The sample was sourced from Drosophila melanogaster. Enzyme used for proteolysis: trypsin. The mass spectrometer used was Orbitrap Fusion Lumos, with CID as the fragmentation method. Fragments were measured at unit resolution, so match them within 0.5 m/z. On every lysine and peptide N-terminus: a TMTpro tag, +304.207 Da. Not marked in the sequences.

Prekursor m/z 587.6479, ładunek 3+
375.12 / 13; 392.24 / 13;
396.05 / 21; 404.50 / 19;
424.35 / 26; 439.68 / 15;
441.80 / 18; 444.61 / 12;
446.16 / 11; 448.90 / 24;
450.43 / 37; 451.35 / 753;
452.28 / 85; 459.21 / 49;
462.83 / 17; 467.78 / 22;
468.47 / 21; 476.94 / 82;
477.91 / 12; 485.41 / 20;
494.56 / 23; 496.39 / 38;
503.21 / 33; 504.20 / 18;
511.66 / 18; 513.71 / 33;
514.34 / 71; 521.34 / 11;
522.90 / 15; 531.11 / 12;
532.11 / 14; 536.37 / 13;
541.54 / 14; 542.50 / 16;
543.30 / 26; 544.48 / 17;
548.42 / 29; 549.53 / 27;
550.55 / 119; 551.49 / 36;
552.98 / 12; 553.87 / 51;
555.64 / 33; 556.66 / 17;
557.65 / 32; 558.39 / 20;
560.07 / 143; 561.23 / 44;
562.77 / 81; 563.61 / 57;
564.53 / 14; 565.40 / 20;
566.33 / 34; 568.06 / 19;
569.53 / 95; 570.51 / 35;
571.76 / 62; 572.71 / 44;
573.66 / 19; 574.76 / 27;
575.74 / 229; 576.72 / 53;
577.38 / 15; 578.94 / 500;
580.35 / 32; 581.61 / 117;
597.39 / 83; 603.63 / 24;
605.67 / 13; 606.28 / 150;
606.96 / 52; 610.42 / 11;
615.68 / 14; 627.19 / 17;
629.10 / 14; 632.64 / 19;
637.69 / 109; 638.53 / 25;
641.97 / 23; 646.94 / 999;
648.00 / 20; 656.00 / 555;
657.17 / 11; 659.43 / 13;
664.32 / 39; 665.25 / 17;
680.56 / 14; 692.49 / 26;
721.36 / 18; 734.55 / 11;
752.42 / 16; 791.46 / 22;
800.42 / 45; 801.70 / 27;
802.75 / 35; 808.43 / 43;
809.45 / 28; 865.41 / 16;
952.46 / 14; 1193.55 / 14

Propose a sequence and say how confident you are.
SSGGAGSGSGDSVK
Confidence: 99%

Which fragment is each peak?
451.35 -> y1; 452.28 -> y1 M+1; 476.94 -> b9++; 550.55 -> y2; 551.49 -> y2 M+1; 562.77 -> b11++; 597.39 -> b12-H2O++; 606.28 -> b12++; 637.69 -> y3; 638.53 -> y3 M+1; 641.97 -> y12++; 646.94 -> b13-H2O++; 656.00 -> b13++; 808.43 -> b7

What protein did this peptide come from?
Chromosomal protein D1 (D1, P22058), residues 101 to 114.

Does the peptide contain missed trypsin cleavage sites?
None.

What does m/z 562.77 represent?
m/z 562.77 is identified as b11++, representing the first 11 residues (SSGGAGSGSGD), charge 2+.